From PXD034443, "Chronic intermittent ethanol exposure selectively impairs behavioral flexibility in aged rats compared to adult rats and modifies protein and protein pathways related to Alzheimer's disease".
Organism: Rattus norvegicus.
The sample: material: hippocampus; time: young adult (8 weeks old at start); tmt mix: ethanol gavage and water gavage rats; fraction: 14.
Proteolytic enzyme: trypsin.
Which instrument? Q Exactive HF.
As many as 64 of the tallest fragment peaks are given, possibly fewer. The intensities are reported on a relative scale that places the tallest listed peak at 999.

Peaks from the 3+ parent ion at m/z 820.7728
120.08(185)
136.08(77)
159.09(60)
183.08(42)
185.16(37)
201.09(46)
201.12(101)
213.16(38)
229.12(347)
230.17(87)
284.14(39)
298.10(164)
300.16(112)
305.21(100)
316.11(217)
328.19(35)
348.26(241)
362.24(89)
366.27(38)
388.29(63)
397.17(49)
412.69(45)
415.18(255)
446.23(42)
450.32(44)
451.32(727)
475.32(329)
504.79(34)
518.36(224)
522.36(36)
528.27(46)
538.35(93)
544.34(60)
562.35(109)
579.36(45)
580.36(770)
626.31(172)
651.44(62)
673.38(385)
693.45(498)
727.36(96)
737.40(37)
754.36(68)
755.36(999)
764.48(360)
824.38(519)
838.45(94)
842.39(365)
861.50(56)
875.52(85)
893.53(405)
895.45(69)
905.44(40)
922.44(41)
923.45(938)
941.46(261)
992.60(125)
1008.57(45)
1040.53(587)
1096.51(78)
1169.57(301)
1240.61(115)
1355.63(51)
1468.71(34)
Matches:
  [+304.2071]-GLC[+47.9847]ESVVEADLVEALEK[+304.2071] (probable, 90%)
PTMs: a TMTpro tag on the N-terminus, trioxidation on C3 and a TMTpro tag on K17
Elemental formula: C93[13C]14H180N20[15N]4O38S
Mass error: +0.1 ppm
Share of listed intensity explained: 80%
Bond coverage: 16 of 16
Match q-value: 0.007
Neutral mass: 2459.297 Da
Assignments: int(EA-H2O) (183.08), int(LV-CO) (185.16), int(EA) (201.09), int(VE-CO) (201.12), int(LV) (213.16), int(VE) (229.12), int(EAD-H2O) (298.10), int(VEA) (300.16), whole tag (305.21), int(EAD) (316.11), int(VVE) (328.19), b1+ (362.24), int(VEAD) (415.18), y1+ (451.32), b2+ (475.32), y7-H2O++ (544.34), y2-H2O+ (562.35), y2+ (580.36), b3+ (626.31), y3+ (693.45), a4+ (727.36), b4+ (755.36), y4+ (764.48), b5-H2O+ (824.38), b5+ (842.39), y5-H2O+ (875.52), y5+ (893.53), b6-H2O+ (923.45), b6+ (941.46), y6+ (992.60), b7+ (1040.53), b8+ (1169.57), b9+ (1240.61), b10+ (1355.63), b11+ (1468.71)